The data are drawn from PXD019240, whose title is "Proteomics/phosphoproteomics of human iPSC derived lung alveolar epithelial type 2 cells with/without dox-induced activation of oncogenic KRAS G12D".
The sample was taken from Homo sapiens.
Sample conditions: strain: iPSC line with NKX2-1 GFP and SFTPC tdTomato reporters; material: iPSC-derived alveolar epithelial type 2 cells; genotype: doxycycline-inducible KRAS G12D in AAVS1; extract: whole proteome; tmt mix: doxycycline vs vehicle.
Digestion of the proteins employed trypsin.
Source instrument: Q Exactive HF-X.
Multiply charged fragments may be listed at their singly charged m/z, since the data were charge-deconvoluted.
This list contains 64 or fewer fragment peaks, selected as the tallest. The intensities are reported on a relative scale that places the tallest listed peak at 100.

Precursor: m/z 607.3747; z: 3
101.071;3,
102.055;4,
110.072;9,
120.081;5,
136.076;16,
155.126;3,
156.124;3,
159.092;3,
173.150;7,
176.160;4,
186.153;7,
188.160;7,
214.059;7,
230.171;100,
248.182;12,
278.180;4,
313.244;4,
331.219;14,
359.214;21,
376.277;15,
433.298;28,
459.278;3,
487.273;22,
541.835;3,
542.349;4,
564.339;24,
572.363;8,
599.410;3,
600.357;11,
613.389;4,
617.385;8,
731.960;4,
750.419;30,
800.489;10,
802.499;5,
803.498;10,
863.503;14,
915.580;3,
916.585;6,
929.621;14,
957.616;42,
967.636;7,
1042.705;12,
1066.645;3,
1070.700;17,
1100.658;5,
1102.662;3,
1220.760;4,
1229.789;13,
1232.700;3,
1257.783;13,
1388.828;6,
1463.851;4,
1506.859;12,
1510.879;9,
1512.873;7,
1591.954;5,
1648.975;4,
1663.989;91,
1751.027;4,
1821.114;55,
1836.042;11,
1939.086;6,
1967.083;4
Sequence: (tmt)-EQLK(tmt)IWMGK(tmt), 99%
Modifications: a TMT 6/10/11-plex tag on the N-terminus, a TMT 6/10/11-plex tag on K4 and a TMT 6/10/11-plex tag on K9
Formula: C76[13C]12H145N16[15N]3O19S
Theoretical neutral mass: 1819.0998 Da
Mass error: +1.3 ppm
Share of listed intensity explained: 49%
Cleavages seen: 8 of 8
Source protein: Serpin H1 (SERPINH1, P50454)
Taxon: Homo sapiens
Observed mass: 1819.102 Da
Annotation: [(101.071, "imm(Q)"), (102.055, "imm(E)"), (159.092, "imm(W)"), (230.171, "intact tag"), (331.219, "a1"), (359.214, "b1"), (376.277, "y1"), (433.298, "y2"), (459.278, "a2"), (487.273, "b2"), (564.339, "y3"), (572.363, "a3"), (599.410, "internal-QLK(tmt)"), (600.357, "b3"), (750.419, "y4"), (863.503, "y5"), (929.621, "a4"), (957.616, "b4"), (1042.705, "a5"), (1070.700, "b5"), (1220.760, "y6")]